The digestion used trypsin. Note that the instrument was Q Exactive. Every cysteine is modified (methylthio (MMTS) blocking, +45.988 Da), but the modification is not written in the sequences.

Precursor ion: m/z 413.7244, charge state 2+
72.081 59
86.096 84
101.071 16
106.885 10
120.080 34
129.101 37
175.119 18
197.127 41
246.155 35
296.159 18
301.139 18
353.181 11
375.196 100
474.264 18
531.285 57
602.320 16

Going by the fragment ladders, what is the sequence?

Precursor neutral mass is 825.434 Da (m/z 413.7244, charge state 2+).

y series (read from the C-terminus; start 19.018, water plus a proton):
y1 175.119: +156.101 = R
y2 246.155: +71.036 = A
y3 375.196: +129.041 = E
y4 474.264: +99.068 = V
y5 531.285: +57.021 = G
y6 602.320: +71.035 = A
Remaining mass between the last y ion and MH+: 224.12 = residues not identified by this step

Reading the b ions from the N-terminus, with a proton (1.007) as the start:
b? 296.159: +295.152 = residues not identified by this step
b? 353.181: +57.022 = G

From these steps alone: [224.12]AGVEAR.

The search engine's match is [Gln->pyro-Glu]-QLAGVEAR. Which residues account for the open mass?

224.12 Da is [Gln->pyro-Glu]-QL, whose residues add up to 224.116.
Peptide mass: 825.434 Da (calculated).

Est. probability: 99%
Ions assigned: 72.081 -> imm V | 86.096 -> imm L/I | 101.071 -> imm Q | 175.119 -> y_1 | 197.127 -> a_2 | 246.155 -> y_2 | 296.159 -> b_3 | 353.181 -> b_4 | 375.196 -> y_3 | 474.264 -> y_4 | 531.285 -> y_5 | 602.320 -> y_6